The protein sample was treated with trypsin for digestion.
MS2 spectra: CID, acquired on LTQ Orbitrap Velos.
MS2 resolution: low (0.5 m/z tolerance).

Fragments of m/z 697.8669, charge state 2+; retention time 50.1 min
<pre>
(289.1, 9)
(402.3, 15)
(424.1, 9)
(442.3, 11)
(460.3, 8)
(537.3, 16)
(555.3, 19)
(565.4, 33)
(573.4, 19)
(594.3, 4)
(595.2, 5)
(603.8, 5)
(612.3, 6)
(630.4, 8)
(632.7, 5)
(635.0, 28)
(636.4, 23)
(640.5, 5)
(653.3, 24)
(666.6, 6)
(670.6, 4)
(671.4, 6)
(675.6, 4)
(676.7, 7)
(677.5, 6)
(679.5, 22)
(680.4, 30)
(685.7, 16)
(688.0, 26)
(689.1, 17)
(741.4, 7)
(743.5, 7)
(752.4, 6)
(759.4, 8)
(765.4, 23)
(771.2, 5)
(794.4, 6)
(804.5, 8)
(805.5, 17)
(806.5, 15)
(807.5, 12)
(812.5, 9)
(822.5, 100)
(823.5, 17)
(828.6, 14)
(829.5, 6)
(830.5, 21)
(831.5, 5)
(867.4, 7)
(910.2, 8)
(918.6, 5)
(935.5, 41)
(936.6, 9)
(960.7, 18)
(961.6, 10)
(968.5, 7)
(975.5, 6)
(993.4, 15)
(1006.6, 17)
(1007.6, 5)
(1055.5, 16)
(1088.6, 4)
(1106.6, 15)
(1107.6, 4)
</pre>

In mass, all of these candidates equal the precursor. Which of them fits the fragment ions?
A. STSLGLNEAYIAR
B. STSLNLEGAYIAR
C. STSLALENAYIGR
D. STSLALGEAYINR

STSLALGEAYINR, option D. The counts of b and y ions that match are 2 for A, 2 for B, 6 for C and 16 for D.

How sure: firm, 99%
Matched peaks: {"y7": 822.5, "y8": 935.5, "y4": 565.4, "y5": 636.4, "y6": 765.4, "b9": 830.5, "b6": 573.4, "b6-H2O": 555.3, "y9": 1006.6, "y7 iso1": 823.5, "b10": 993.4, "y3": 402.3, "b11": 1106.6, "b5-H2O": 442.3, "y2": 289.1, "y8 iso1": 936.6, "b9-H2O": 812.5, "b7": 630.4, "b8": 759.4, "b5": 460.3, "y7-H2O": 804.5, "b8-H2O": 741.4, "b10-H2O": 975.5, "b7-H2O": 612.3, "y9 iso1": 1007.6, "b9 iso1": 831.5, "y8-NH3": 918.6, "b11 iso1": 1107.6, "b11-H2O": 1088.6}